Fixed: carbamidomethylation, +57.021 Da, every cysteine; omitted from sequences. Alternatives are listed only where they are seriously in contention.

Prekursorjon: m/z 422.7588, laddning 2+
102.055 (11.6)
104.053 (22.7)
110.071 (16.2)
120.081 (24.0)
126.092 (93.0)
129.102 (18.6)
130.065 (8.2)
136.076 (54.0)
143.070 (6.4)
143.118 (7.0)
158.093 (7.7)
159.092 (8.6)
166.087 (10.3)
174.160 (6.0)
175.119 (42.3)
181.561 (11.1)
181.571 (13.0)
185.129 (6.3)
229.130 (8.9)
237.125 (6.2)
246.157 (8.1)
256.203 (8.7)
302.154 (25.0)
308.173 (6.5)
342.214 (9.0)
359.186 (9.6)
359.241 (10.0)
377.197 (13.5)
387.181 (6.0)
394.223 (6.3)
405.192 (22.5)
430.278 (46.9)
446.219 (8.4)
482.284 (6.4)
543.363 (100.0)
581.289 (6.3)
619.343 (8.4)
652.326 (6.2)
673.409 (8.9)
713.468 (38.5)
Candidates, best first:
1) MK(ac)LALAR 0.99
Molecular formula: C37H69N11O9S; Mass error: +3.6 ppm; Bond coverage: 6 of 6; Order not shown by the fragments: none
Ion assignments: 104.05 -> imm. M, 126.09 -> imm. K(ac)-NH3, 143.12 -> imm. K(ac), 158.09 -> y1-NH3, 175.12 -> y1, 185.13 -> int(LA), 229.13 -> y2-NH3, 246.16 -> y2, 302.15 -> b2, 342.21 -> y3-NH3, 359.24 -> y3, 430.28 -> y4, 543.36 -> y5, 713.47 -> y6

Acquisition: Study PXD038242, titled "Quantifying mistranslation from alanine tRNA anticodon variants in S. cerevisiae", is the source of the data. The analysed material came from Saccharomyces cerevisiae. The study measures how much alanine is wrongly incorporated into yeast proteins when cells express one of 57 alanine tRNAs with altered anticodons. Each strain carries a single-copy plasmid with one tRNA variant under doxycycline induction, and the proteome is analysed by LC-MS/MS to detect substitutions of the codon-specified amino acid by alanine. The protein sample was treated with trypsin for digestion. Instrument used: Orbitrap Eclipse. Fragmentation used: HCD.